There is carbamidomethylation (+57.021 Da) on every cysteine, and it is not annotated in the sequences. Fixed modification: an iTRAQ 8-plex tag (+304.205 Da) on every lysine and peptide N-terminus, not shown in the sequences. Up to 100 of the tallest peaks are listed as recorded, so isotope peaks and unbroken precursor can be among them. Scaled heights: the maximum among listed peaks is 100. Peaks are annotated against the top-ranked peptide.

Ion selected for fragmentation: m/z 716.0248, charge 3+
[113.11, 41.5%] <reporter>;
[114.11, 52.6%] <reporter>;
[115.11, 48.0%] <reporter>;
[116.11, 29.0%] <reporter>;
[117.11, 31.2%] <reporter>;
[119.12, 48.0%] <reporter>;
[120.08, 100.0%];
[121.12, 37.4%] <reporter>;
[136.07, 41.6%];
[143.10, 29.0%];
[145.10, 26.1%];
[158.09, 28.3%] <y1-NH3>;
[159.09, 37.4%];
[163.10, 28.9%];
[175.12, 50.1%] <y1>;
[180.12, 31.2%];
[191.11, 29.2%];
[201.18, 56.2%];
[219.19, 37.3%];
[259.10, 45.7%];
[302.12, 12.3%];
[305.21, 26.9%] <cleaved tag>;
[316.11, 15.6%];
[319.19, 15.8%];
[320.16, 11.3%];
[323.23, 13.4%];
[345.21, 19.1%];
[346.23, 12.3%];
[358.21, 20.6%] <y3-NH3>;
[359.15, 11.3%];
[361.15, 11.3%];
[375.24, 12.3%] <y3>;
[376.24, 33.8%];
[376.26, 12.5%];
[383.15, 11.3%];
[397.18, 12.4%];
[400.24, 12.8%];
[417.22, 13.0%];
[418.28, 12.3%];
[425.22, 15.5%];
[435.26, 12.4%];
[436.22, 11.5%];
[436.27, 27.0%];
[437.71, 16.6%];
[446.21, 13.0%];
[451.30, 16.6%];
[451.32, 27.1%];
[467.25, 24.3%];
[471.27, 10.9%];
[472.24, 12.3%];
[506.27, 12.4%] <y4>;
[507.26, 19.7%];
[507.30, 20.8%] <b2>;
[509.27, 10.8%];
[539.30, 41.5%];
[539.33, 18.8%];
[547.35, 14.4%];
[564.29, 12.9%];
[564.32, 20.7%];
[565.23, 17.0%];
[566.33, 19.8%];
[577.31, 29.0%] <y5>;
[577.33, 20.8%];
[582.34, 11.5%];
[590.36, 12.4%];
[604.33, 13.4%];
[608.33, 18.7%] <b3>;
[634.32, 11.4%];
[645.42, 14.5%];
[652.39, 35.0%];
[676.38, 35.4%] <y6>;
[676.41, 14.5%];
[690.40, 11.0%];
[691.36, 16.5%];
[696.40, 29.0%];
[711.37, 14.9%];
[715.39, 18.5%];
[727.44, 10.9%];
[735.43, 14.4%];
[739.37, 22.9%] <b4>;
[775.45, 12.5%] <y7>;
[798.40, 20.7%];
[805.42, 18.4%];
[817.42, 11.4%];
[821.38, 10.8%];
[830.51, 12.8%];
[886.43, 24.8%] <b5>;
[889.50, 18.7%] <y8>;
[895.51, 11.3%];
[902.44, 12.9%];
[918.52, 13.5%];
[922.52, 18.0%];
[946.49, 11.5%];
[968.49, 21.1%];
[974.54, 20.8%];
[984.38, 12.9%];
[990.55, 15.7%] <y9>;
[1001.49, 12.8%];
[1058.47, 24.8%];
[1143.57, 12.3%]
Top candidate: MATMFNGVTNVVAMSLR
ID confidence: 99%
Next best: -
Calculated mass: 2145.1051 Da
Precursor error: -24.5 ppm
Bonds covered: 12 of 16
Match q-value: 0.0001
Measured neutral mass: 2145.053 Da
Stretches of unproven order: M1-A2, N6-V8, S15-L16

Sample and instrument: Taxon: Arachis hypogaea. Experimental condition: run type: fraction series; material: shell; extract: high-pH reversed-phase peptide fraction; itraq channels: mixed treatment conditions. Digestion protease: trypsin. The experiment used TripleTOF 5600 as its mass spectrometer.